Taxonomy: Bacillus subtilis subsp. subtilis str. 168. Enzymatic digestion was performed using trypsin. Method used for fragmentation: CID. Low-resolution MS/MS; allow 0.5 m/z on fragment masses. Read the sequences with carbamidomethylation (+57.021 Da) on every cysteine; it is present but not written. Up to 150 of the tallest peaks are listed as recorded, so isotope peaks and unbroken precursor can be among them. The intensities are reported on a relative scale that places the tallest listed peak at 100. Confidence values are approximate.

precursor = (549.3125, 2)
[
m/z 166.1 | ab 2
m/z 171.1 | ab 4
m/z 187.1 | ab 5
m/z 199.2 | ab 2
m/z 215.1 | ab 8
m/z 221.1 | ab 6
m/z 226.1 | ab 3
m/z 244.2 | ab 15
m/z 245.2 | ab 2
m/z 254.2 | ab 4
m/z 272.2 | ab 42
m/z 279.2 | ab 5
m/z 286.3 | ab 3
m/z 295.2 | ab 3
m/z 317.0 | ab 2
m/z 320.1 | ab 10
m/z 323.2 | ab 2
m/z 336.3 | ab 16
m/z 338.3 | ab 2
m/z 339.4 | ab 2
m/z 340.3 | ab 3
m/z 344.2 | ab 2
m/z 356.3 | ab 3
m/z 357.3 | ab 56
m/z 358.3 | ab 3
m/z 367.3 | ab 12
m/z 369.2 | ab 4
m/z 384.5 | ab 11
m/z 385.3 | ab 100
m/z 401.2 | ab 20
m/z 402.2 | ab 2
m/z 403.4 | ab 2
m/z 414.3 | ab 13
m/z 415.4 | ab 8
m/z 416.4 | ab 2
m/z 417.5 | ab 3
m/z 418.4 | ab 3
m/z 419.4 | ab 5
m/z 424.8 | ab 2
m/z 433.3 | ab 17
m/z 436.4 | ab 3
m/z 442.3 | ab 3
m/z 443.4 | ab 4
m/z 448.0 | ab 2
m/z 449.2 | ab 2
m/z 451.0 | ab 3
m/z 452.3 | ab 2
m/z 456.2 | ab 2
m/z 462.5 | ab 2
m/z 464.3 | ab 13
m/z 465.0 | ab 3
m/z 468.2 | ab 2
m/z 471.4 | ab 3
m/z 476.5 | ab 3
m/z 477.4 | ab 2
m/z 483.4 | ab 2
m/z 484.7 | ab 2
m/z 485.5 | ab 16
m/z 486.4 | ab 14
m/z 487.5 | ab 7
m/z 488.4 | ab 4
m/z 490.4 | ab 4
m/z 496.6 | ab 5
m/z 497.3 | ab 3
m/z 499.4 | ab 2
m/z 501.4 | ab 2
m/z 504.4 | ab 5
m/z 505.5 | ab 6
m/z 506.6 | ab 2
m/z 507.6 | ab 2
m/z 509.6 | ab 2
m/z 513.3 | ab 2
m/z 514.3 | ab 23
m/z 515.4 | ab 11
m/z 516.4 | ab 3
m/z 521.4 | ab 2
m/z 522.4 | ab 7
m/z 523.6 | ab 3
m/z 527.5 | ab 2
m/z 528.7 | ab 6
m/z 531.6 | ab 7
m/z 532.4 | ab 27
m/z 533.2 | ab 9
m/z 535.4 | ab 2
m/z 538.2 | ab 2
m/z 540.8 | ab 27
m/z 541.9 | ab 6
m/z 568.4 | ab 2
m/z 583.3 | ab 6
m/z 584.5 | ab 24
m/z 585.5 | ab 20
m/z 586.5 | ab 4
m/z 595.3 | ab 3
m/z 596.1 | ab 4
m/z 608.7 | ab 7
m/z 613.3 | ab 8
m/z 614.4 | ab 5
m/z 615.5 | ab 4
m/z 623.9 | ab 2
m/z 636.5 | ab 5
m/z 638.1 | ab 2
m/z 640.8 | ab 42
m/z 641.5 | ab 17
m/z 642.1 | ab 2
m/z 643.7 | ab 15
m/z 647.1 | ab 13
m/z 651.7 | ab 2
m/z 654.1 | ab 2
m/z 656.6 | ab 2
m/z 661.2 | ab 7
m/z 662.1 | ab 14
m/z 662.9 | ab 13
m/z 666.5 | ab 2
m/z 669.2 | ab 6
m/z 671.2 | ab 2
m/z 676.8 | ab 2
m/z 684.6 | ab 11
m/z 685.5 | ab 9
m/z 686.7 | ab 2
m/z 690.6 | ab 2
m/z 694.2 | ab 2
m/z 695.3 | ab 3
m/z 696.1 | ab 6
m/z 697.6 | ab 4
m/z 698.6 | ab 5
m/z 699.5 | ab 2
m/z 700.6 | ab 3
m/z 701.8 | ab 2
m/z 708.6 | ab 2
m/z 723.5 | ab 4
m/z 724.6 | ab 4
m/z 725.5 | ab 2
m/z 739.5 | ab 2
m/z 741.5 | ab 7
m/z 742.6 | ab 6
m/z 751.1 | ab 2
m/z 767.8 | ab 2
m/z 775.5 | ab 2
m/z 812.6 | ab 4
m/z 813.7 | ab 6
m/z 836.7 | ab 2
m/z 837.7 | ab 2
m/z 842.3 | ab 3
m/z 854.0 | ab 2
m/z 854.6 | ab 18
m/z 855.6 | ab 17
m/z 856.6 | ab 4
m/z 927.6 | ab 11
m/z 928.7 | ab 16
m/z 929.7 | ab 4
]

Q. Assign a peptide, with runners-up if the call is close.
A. GLDDIVAGLPK (0.99)

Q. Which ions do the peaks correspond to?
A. 171.1 -> b2, 244.2 -> y2, 286.3 -> b3, 357.3 -> y3, 358.3 -> y3 isotope, 401.2 -> b4, 402.2 -> b4 isotope, 414.3 -> y4, 464.3 -> y9++, 485.5 -> y5, 514.3 -> b5, 515.4 -> b5 isotope, 584.5 -> y6, 595.3 -> b6-H2O, 613.3 -> b6, 697.6 -> y7, 741.5 -> b8, 854.6 -> b9, 927.6 -> y9

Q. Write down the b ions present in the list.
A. b2, b3, b4, b5, b6, b8 and b9.

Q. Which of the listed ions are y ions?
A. y2, y3, y4, y5, y6, y7 and y9.

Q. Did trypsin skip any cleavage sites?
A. Missed sites: 0.